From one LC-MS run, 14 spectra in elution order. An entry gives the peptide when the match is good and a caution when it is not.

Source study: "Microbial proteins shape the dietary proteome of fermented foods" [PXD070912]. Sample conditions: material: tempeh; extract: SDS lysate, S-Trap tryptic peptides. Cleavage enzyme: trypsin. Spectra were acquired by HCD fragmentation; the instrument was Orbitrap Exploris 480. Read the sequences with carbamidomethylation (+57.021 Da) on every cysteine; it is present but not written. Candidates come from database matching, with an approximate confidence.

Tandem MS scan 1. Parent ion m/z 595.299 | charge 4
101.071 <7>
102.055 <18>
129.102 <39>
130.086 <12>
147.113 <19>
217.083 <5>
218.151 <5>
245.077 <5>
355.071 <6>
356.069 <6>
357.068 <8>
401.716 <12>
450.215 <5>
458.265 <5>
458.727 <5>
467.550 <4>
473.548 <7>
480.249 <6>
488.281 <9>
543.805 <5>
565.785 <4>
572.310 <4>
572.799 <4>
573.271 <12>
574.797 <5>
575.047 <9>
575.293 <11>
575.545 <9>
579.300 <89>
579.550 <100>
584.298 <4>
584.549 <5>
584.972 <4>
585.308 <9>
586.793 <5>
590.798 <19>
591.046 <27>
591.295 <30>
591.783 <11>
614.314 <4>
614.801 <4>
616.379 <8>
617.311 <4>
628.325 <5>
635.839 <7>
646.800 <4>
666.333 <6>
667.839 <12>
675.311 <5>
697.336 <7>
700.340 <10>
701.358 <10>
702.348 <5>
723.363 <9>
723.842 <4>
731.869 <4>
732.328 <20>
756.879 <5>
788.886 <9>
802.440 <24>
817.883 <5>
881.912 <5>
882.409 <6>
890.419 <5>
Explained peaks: 147.113 y1 +K; 218.151 y2 +A; 488.281 y5 +AQA; 616.379 y6 +K; 802.440 y8 +GE; 458.265 y9++ +I; 543.805 y11++ +GN; 617.311 y12++ +M(+15.99); 667.839 y13++ +T; 731.869 y14++ +Q; 573.271 b5; 701.358 b6 +K; 458.727 b8++ +TN; 646.800 b11++ +QTM(+15.99); 675.311 b12++ +G; 732.328 b13++ +N; 881.912 b16++ +IGE; 697.336 b19+++ +KAQ; 129.102 y1-H2O; 130.086 y1-NH3; 635.839 y13-CH4SO++; 723.363 y14-NH3++; 450.215 b8-NH3++; 579.300 p-CH4SO++++; 590.798 p-H2O++++; 591.046 p-NH3++++; 101.071 imm(Q); 102.055 imm(E); 579.550 p-CH4SO++++ iso1; 591.295 p-NH3++++ iso1; 882.409 b16++ iso1
Candidates:
- GRTEEKTNQTM(+15.99)GNIGEKAQAAK: high
PTMs: oxidation on M11 | Cleavages seen: 14 of 21 | Order not fixed by the main ion series: G1-E5, T7-N8, G15-E16, A18-Q19

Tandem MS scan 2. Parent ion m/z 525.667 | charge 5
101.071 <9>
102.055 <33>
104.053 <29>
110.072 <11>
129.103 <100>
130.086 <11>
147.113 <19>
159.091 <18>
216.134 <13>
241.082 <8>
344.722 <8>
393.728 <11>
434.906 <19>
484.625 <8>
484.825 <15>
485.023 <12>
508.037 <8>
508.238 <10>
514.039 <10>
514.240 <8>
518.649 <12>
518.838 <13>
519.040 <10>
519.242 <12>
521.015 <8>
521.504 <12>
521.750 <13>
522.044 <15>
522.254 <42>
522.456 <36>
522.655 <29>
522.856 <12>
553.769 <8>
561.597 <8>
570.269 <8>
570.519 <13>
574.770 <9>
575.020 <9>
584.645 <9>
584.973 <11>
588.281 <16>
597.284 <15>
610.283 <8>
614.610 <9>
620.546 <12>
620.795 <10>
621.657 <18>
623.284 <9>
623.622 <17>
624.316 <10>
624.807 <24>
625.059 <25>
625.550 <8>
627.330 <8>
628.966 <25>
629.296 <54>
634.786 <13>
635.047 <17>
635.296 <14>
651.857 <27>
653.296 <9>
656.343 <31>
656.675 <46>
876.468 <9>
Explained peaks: 147.113 y1 +K; 344.722 y7++; 651.857 y14++; 434.906 y14+++; 553.769 b10++; 597.284 b11++ +S; 129.103 y1-H2O; 130.086 y1-NH3; 588.281 b11-H2O++; 653.296 b12-NH3++; 102.055 imm(E); 104.053 imm(M)
Candidates:
- KPFKNTM(+15.99)GGESEGGGGKEEGKSVIGK: low

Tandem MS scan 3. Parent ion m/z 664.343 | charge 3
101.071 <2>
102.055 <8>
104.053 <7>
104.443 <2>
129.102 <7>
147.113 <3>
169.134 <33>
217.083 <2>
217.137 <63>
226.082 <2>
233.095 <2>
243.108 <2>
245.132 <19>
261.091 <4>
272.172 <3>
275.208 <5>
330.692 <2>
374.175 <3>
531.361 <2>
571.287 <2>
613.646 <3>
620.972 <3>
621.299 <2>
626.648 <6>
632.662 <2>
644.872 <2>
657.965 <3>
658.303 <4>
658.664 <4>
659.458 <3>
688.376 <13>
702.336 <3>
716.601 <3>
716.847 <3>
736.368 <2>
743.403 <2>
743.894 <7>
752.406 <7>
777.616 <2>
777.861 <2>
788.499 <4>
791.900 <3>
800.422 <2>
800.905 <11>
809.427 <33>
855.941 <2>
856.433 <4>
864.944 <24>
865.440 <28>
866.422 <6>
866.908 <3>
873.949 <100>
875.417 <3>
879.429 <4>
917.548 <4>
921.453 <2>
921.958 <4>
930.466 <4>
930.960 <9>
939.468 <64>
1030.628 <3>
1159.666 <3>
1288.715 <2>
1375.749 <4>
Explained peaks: 147.113 y1 +K; 275.208 y2 +K; 531.361 y4 +QK; 659.458 y5 +K; 788.499 y6 +E; 917.548 y7 +E; 1030.628 y8 +L; 1159.666 y9 +E; 1288.715 y10 +E; 1375.749 y11 +S; 688.376 y11++; 752.406 y12++ +Q; 809.427 y13++ +N; 873.949 y14++ +E; 939.468 y15++ +M; 626.648 y15+++; 245.132 b2 +IM; 374.175 b3 +E; 129.102 y1-H2O; 743.403 y12-H2O++; 743.894 y12-NH3++; 800.422 y13-H2O++; 864.944 y14-H2O++; 865.440 y14-NH3++; 930.466 y15-H2O++; 930.960 y15-NH3++; 217.137 a2; 658.664 p-NH3+++; 217.083 internal SE; 233.095 internal ME-CO; 243.108 internal NQ; 261.091 internal ME; 101.071 imm(Q); 102.055 imm(E); 104.053 imm(M)
Candidates:
- IMENQSEELEEKQKKK: high
PTMs: none | Cleavages seen: 14 of 15 | Order not fixed by the main ion series: Q13-K14

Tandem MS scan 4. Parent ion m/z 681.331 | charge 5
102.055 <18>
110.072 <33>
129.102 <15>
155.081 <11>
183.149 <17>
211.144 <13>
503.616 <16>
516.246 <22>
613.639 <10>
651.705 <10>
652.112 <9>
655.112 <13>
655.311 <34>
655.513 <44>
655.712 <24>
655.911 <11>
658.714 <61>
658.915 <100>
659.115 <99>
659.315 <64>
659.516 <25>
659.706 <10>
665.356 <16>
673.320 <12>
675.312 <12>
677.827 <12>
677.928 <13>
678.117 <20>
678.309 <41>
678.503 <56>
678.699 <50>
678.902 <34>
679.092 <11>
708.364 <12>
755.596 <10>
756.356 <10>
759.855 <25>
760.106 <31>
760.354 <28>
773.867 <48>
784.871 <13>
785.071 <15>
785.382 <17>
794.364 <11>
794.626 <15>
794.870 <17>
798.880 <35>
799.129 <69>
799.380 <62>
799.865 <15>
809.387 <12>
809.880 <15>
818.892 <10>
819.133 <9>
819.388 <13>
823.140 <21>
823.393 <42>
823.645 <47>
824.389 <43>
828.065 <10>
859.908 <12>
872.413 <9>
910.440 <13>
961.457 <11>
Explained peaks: 824.389 y7; 961.457 y8 +H; 773.867 y14++; 516.246 y14+++; 809.387 y15++ +A; 859.908 y16++ +T; 910.440 y17++ +T; 658.714 y32^5; 211.144 b2 +LP; 129.102 y1-H2O; 183.149 a2; 677.928 p-NH3^5; 102.055 imm(E); 110.072 imm(H); 658.915 y32^5 iso1; 659.115 y32^5 iso2; 659.315 y32^5 iso3
Candidates:
- LPGVGGGNNNKEHAHTTTAPTTATNHPADQHEK: low

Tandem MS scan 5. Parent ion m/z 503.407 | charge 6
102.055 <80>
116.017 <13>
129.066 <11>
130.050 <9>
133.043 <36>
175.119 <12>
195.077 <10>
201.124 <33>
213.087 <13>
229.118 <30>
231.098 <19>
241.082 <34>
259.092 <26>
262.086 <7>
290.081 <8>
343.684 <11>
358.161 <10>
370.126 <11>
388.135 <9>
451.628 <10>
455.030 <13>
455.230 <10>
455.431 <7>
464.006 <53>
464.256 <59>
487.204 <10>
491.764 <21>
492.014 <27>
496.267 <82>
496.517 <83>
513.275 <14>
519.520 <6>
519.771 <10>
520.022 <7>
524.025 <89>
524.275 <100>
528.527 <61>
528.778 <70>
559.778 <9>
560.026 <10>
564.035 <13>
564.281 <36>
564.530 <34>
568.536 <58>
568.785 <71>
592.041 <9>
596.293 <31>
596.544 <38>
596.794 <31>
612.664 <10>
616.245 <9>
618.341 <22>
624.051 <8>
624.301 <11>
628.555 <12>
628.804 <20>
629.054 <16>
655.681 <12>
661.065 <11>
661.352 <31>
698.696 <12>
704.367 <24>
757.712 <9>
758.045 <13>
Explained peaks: 175.119 y1 +R; 343.684 y5++; 618.341 y15+++; 661.352 y16+++ +E; 704.367 y17+++ +E; 757.712 y18+++ +C; 229.118 b2 +VE; 358.161 b3 +E; 487.204 b4 +E; 616.245 b5 +E; 201.124 a2; 102.055 imm(E); 133.043 imm(C(cam)); 758.045 y18+++ iso1
Candidates:
- VEEEEECEEGQIPRPRPQHPERER: fairly high
PTMs: only the fixed ones | Cleavages seen: 10 of 23 | Order not fixed by the main ion series: V1-E2, G10-H19, P20-E23

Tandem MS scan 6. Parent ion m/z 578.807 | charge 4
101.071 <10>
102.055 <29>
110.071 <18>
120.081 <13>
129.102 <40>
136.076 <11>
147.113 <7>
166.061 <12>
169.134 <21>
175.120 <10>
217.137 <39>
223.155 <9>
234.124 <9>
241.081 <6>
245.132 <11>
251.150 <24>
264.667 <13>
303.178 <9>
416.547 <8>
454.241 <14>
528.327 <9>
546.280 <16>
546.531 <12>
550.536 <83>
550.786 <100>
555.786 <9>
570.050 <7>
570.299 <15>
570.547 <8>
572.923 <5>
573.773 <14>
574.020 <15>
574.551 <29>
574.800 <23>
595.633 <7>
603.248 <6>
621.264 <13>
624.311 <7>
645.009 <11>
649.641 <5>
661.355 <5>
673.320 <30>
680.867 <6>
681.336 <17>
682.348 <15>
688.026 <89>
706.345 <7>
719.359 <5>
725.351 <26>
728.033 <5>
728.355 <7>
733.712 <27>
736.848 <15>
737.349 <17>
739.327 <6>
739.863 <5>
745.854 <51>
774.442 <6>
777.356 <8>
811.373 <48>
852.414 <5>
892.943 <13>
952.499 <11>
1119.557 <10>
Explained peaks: 175.120 y1 +R; 303.178 y3 +AG; 528.327 y5 +PK; 264.667 y5++; 952.499 y8 +FYN; 645.009 y17+++; 688.026 y18+++ +E; 733.712 y19+++ +H; 550.536 y19++++; 251.150 b2 +LH; 454.241 b12+++; 892.943 b15++ +FYN; 595.633 b15+++; 682.348 y12-H2O++; 223.155 a2; 574.551 p-NH3++++; 102.055 imm(E); 110.071 imm(H); 120.081 imm(F); 136.076 imm(Y); 550.786 y19++++ iso1; 574.800 p-NH3++++ iso1
Candidates:
- LHENIARPSRADFYNPKAGR: fairly high
PTMs: none | Cleavages seen: 7 of 19 | Order not fixed by the main ion series: N4-D12, F13-N15, P16-K17, A18-G19

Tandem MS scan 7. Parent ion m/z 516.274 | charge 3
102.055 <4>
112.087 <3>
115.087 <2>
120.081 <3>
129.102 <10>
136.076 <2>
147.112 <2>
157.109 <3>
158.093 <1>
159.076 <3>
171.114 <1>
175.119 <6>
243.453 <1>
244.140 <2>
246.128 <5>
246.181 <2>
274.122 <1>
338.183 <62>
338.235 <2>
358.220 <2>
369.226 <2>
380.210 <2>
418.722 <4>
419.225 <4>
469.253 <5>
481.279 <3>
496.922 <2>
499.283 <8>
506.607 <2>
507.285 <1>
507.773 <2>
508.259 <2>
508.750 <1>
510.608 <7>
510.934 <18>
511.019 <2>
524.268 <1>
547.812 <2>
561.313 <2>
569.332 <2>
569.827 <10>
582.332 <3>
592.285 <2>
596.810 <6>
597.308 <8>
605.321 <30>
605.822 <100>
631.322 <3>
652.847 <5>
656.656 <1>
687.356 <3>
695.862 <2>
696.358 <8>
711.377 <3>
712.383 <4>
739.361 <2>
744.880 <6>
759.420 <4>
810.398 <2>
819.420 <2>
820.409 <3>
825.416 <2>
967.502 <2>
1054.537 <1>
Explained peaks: 175.119 y1 +R; 338.183 y2 +Y; 418.722 y6++; 695.862 y11++; 244.140 b2 +RS; 469.253 b4 +PQ; 582.332 b5 +L; 711.377 b6 +E; 825.416 b7 +N; 547.812 b9++ +LR; 605.321 b10++ +D; 157.109 y1-H2O; 158.093 y1-NH3; 592.285 y4-NH3; 819.420 y6-NH3; 687.356 y11-NH3++; 596.810 b10-NH3++; 510.608 p-NH3+++; 102.055 imm(E); 112.087 imm(R-NH3); 136.076 imm(Y); 419.225 y6++ iso1; 597.308 b10-NH3++ iso1
Candidates:
- RSPQLENLRDYR: high
PTMs: none | Cleavages seen: 9 of 11 | Order not fixed by the main ion series: P3-Q4, L8-R9

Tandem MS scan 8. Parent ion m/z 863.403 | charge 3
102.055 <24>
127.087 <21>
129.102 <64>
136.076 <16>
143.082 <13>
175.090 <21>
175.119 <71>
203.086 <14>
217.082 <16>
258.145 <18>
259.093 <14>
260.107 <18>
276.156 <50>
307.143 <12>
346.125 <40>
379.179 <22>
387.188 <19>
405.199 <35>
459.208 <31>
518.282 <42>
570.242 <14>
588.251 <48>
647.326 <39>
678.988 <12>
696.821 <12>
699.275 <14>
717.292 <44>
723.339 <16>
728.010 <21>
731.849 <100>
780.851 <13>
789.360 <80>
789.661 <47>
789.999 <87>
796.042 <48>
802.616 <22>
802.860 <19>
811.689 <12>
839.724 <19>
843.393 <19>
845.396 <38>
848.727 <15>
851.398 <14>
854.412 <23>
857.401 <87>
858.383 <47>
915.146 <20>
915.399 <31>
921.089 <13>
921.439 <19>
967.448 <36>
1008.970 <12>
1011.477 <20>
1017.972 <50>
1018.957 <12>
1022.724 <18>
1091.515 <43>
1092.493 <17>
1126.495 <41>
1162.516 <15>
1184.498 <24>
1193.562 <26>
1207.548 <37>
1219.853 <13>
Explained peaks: 175.119 y1 +R; 731.849 y11++; 789.360 y12++ +D; 967.448 y16++; 1017.972 y17++ +T; 1091.515 y18++ +F; 1193.562 y20++ +GF; 796.042 y20+++; 839.724 y21+++ +M; 203.086 b2 +AM; 260.107 b3 +G; 1011.477 b10; 1126.495 b11 +D; 1207.548 b21++; 723.339 y11-NH3++; 780.851 y12-NH3++; 1008.970 y17-H2O++; 175.090 a2; 857.401 p-H2O+++; 102.055 imm(E)
Candidates:
- AMGFFTGGNKDQTREEEEETRR: fairly high
PTMs: none | Cleavages seen: 9 of 21 | Order not fixed by the main ion series: G7-K10, Q12-R21

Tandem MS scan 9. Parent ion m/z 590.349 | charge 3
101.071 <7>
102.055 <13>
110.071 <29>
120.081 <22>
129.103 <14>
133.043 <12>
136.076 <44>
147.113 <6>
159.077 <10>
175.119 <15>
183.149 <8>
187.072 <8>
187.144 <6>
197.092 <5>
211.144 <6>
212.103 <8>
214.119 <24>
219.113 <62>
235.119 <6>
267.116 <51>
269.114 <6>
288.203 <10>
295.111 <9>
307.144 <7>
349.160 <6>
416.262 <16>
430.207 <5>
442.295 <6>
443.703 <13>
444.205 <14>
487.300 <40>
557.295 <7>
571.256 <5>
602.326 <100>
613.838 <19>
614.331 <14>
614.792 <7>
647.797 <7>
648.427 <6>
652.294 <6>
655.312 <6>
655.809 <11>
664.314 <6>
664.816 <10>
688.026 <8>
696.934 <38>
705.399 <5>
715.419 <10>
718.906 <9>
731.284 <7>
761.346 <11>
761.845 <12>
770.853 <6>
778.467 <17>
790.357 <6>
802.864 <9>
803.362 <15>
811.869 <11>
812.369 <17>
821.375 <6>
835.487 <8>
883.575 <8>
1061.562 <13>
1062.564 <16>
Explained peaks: 147.113 y1 +K; 187.144 y3++ +II; 883.575 y7; 442.295 y7++; 696.934 y12++; 778.467 y13++ +Y; 835.487 y14++ +N; 214.119 b2 +VN; 129.103 y1-H2O; 197.092 b2-NH3; 102.055 imm(E); 136.076 imm(Y)
Candidates:
- VNYPIIADPKREIIK: fairly high
PTMs: none | Cleavages seen: 6 of 14 | Order not fixed by the main ion series: P4-D8, P9-E12
Probably mixed in: YMPNHAMTPHISGTTIDAQLR [z=4] - 175.119 y1; 288.203 y2; 295.111 b2; 416.262 y3; 487.300 y4; 602.326 y5; 1061.562 y10

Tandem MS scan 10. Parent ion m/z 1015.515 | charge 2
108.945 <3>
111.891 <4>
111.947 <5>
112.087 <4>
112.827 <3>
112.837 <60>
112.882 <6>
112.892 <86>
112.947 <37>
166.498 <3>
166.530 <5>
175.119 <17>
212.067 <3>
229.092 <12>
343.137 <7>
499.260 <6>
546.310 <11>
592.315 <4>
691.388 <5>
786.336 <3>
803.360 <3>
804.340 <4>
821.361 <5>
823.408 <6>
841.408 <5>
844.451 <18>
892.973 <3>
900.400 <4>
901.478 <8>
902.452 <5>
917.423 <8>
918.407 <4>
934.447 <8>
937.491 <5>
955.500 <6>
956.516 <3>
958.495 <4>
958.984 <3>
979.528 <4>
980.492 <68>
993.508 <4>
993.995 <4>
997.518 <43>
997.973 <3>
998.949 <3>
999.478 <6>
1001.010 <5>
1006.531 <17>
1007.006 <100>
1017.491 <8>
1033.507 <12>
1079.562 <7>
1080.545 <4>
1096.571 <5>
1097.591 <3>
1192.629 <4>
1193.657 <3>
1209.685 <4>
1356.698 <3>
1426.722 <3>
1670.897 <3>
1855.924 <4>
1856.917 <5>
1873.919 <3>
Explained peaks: 175.119 y1 +R; 546.310 y4 +SQR; 997.518 y8; 499.260 y8++; 1096.571 y9 +V; 1209.685 y10 +L; 844.451 y14++; 901.478 y15++ +N; 958.495 y16++ +N; 229.092 b2 +NN; 343.137 b3 +N; 821.361 b7; 934.447 b8 +L; 1033.507 b9 +V; 1855.924 b16; 980.492 y8-NH3; 1079.562 y9-NH3; 1192.629 y10-NH3; 1426.722 y12-NH3; 1670.897 y14-NH3; 892.973 y15-NH3++; 212.067 b2-NH3; 803.360 b7-H2O; 804.340 b7-NH3; 917.423 b8-NH3; 1007.006 p-NH3++; 592.315 internal PFSFL; 112.087 imm(R-NH3); 1856.917 b16 iso1
Candidates:
- NNNPFSFLVPPQESQRR: high
PTMs: none | Cleavages seen: 8 of 16 | Order not fixed by the main ion series: P4-F7, P10-E13, S14-R16

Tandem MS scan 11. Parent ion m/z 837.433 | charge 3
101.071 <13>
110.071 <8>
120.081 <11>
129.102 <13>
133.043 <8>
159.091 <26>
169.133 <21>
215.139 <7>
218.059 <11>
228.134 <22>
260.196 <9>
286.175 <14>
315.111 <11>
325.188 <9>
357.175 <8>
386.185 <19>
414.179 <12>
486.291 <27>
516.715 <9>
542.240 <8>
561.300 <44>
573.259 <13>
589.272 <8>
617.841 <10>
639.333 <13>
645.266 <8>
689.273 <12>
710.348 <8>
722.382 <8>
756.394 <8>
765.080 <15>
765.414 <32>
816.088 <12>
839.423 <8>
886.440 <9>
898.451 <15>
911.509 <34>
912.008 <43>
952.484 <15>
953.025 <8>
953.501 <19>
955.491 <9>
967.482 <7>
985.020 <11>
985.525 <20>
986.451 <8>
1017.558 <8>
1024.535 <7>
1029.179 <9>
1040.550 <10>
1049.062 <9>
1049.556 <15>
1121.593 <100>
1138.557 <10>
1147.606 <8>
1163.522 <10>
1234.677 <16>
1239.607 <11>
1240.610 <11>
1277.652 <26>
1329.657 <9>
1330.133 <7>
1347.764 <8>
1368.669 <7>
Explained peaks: 722.382 y6; 1024.535 y9 +SSK; 1121.593 y10 +P; 561.300 y10++; 1234.677 y11 +L; 617.841 y11++; 1347.764 y12 +L; 911.509 y16++; 985.020 y17++ +M(+15.99); 1049.062 y18++ +Q; 765.080 y20+++ +PV; 218.059 b2 +CG; 315.111 b3 +P; 414.179 b4 +V; 542.240 b5 +Q; 689.273 b6 +M(+15.99); 1163.522 b10; 953.025 y17-CH4SO++; 1040.550 y18-NH3++; 886.440 b16-NH3++; 133.043 a1; 386.185 a4; 325.188 internal PVQ; 101.071 imm(Q); 120.081 imm(F); 765.414 y20+++ iso1; 912.008 y16++ iso1; 985.525 y17++ iso1; 1049.556 y18++ iso1
Candidates:
- CGPVQM(+15.99)PYTLLLPSSKEGLTFR: fairly high
PTMs: oxidation on M6 | Cleavages seen: 10 of 21 | Order not fixed by the main ion series: C1-G2, P7-L10, S14-K16, E17-R22

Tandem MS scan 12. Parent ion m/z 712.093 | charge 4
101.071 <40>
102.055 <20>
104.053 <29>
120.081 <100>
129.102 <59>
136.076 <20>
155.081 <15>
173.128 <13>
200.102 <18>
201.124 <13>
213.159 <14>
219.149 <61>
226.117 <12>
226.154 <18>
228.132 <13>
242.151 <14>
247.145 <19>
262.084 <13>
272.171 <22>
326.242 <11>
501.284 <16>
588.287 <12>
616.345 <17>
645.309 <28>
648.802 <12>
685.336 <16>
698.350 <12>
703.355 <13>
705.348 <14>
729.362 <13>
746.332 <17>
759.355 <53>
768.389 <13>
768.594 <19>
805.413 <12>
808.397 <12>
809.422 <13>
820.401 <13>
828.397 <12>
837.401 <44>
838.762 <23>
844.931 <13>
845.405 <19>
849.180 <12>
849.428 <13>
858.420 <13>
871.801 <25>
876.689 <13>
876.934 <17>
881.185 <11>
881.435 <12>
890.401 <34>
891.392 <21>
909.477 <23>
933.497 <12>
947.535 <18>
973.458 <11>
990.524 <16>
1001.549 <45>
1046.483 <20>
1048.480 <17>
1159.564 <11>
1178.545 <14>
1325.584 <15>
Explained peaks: 272.171 y2 +PR; 588.287 y5 +GMQ; 645.309 y6 +G; 759.355 y7 +N; 890.401 y8 +M; 1046.483 y10 +GV; 1159.564 y11 +L; 837.401 y16++; 201.124 b2 +IS; 746.332 b7; 845.405 b8 +V; 973.458 b9 +Q; 828.397 y16-H2O++; 173.128 a2; 101.071 imm(Q); 102.055 imm(E); 104.053 imm(M)
Candidates:
- ISGEDLMVQAQPGVTCLGVMNGGMQPR: fairly high
PTMs: only the fixed ones | Cleavages seen: 12 of 26 | Order not fixed by the main ion series: I1-S2, G3-M7, A10-Q11, P12-C16, G18-V19, G23-Q25, P26-R27

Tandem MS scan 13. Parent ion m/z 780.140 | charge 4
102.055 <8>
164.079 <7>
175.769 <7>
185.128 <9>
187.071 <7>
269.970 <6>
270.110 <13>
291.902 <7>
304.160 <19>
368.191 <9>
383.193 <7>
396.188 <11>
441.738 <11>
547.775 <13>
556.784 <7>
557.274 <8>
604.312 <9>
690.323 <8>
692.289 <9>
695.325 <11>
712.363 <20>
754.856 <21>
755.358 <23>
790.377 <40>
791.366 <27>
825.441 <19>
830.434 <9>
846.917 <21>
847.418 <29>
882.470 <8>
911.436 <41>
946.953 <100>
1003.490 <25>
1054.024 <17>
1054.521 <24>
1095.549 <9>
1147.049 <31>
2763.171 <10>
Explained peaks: 304.160 y2 +ER; 692.289 y6; 791.366 y7 +V; 396.188 y7++; 690.323 y12++; 754.856 y13++ +E; 790.377 y14++ +A; 846.917 y15++ +I; 911.436 y16++ +E; 946.953 y17++ +A; 1003.490 y18++ +I; 1054.024 y19++ +T; 1147.049 y21++ +GE; 712.363 b8; 825.441 b9 +I; 882.470 b10 +G; 695.325 b8-NH3; 1095.549 b12-NH3; 185.128 internal AI; 187.071 internal DA; 102.055 imm(E); 755.358 y13++ iso1; 847.418 y15++ iso1; 1054.521 y19++ iso1
Candidates:
- QAGGVLDAIGETIAEIAETTRVMVSGEDER: fairly high
PTMs: none | Cleavages seen: 14 of 29 | Order not fixed by the main ion series: Q1-A8, T19-M23, S25-D28, E29-R30

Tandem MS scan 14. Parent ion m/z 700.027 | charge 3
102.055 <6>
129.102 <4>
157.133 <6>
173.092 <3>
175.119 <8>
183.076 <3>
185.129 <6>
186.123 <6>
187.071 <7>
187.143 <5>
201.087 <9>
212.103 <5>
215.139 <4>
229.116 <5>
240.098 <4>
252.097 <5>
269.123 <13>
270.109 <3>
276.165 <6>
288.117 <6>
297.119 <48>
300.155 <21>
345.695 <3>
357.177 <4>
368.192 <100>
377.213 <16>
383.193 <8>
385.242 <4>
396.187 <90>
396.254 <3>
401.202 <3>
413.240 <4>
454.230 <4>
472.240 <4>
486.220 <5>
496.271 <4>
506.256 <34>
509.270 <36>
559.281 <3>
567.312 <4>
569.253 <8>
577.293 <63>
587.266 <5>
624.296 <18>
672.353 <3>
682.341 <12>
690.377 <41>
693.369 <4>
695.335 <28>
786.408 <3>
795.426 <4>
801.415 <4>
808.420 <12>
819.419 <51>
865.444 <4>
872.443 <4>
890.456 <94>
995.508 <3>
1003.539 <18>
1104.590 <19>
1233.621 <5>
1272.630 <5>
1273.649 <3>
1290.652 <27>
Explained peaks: 175.119 y1 +R; 276.165 y2 +T; 377.213 y3 +T; 506.256 y4 +E; 577.293 y5 +A; 690.377 y6 +I; 345.695 y6++; 819.419 y7 +E; 890.456 y8 +A; 1003.539 y9 +I; 1104.590 y10 +T; 1233.621 y11 +E; 1290.652 y12 +G; 183.076 b2 +(-17.03)-QA; 240.098 b3 +G; 297.119 b4 +G; 396.187 b5 +V; 509.270 b6 +L; 624.296 b7 +D; 695.335 b8 +A; 808.420 b9 +I; 865.444 b10 +G; 559.281 y5-H2O; 801.415 y7-H2O; 872.443 y8-H2O; 1272.630 y12-H2O; 693.369 y13-H2O++; 212.103 a3; 269.123 a4; 368.192 a5; 157.133 internal AI-CO; 173.092 internal AE-CO; 185.129 internal AI; 187.071 internal DA; 187.143 internal TI-CO; 201.087 internal AE; 215.139 internal TI; 229.116 internal LD; 270.109 internal GET-H2O; 288.117 internal GET; 300.155 internal LDA; 357.177 internal DAIG; 401.202 internal IGET; 413.240 internal LDAI; 102.055 imm(E)
Candidates:
- (-17.03)-QAGGVLDAIGETIAEIAETTR: high
PTMs: cyclisation to pyroglutamate on the N-terminus | Cleavages seen: 19 of 20 | Order not fixed by the main ion series: Q1-A2